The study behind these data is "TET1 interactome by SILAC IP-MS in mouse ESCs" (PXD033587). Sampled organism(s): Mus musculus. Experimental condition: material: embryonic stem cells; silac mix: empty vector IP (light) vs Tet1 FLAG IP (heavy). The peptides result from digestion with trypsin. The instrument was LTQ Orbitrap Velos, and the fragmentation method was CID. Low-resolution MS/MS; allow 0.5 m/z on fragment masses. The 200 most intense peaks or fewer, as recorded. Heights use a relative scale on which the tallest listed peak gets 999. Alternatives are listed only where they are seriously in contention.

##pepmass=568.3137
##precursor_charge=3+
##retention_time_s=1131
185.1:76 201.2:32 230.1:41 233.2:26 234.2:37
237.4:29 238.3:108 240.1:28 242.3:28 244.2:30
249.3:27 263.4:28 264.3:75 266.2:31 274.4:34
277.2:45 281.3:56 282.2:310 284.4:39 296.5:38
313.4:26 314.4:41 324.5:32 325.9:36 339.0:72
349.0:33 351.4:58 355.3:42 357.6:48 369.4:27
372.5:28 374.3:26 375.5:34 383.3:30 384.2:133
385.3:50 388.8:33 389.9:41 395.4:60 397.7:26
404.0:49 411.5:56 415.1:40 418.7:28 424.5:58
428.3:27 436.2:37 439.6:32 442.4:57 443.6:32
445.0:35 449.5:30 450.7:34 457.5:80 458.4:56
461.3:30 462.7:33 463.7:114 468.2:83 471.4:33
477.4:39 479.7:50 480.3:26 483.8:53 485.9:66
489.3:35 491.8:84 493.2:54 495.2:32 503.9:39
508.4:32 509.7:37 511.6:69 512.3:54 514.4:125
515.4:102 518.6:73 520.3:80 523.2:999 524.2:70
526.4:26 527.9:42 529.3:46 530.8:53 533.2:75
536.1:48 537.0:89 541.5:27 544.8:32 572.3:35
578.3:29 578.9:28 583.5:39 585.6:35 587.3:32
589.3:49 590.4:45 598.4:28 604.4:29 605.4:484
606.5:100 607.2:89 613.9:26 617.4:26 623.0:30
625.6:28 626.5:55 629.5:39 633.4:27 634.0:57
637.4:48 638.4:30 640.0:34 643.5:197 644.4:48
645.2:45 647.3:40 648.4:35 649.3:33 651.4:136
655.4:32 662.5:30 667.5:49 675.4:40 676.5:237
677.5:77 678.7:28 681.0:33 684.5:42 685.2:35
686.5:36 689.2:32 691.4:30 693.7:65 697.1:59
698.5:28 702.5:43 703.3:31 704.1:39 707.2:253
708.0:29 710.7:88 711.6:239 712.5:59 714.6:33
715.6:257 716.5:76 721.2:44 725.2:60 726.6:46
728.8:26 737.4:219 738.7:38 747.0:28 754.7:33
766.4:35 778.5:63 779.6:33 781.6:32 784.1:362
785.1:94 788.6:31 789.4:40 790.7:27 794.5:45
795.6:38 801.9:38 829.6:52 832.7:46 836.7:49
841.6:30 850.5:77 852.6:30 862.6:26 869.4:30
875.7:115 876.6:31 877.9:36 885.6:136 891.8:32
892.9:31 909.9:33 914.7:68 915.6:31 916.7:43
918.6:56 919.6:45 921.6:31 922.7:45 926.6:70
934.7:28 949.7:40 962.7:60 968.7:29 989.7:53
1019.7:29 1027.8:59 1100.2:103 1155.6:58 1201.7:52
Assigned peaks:
  282.2 y2
  605.4 y5
  676.5 y6
  789.4 y7
  651.4 y12²⁺
  715.6 y13²⁺
  784.1 y14²⁺
  523.2 y14³⁺
  914.7 b8
  514.4 b9²⁺
  711.6 b13²⁺
  384.2 b3-H2O or b7-H2O²⁺
  606.5 y5 iso1
  677.5 y6 iso1
  915.6 b8 iso1
Top hit: K[Label:13C(6)15N(2)]HQALQAEIAGHEPR[Label:13C(6)15N(4)]
Certainty: very strong
Modified residues: a heavy SILAC label on K1 and a heavy SILAC label on R15
Chemical formula: C60[13C]12H117N19[15N]6O22
Calculated mass: 1701.9030 Da
Precursor mass error: +9.6 ppm
Bonds covered: 7 of 14
Organism: Mus musculus
Precursor neutral mass: 1701.919 Da
Residues whose order the peaks leave open: A4-E8, G11-E13, P14-R15